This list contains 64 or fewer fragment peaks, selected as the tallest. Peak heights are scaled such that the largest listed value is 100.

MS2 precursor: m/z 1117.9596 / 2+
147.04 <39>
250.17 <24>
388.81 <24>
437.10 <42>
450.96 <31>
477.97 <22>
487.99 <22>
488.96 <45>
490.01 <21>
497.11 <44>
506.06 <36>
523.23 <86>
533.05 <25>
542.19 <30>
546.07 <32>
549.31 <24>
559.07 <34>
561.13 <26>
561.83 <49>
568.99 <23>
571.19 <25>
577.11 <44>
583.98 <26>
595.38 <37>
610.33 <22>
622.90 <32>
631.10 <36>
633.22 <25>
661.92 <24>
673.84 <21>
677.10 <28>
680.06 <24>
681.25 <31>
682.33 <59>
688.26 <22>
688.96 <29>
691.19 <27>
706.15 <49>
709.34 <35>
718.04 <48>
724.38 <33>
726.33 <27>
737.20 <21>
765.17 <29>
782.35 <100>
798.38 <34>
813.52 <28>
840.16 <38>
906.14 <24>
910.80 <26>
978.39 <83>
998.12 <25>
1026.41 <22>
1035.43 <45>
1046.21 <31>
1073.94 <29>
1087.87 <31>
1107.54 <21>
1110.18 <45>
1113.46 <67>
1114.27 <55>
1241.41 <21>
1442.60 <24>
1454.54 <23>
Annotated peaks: {"y1": 147.04, "b5-H2O": 487.99, "b5": 506.06, "y4": 523.23, "b6-H2O": 559.07, "b6": 577.11, "y6": 681.25, "b7-H2O": 688.26, "b7": 706.15, "a8": 765.17, "y7": 782.35, "y9": 1026.41, "y19++": 1046.21, "y10": 1113.46, "y10 isotope": 1114.27, "y11": 1241.41, "y13": 1442.60}
Sequence: SGC(+57.02)SNAESNSQSEDTSANYVK
Certainty: high, 99%
Competing matches: none found
Formula: C86H135N27O41S | Calculated monoisotopic mass: 2233.9029 Da | Precursor mass error: +0.8 ppm | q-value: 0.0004 | Species: Drosophila melanogaster | Measured neutral mass: 2233.905 Da | Stretches of unproven order: S1-G2, C3-N5, N9-S10, E13-D14, S16-A17, N18-V20

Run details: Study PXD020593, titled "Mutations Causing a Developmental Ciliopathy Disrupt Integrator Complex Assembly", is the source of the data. Species in the dataset: Drosophila melanogaster and Homo sapiens. Recorded for this sample: strain: S2. The enzyme used for digestion was trypsin. The mass spectrometer was Orbitrap Fusion. Expect fragment mass errors of up to 0.5 m/z.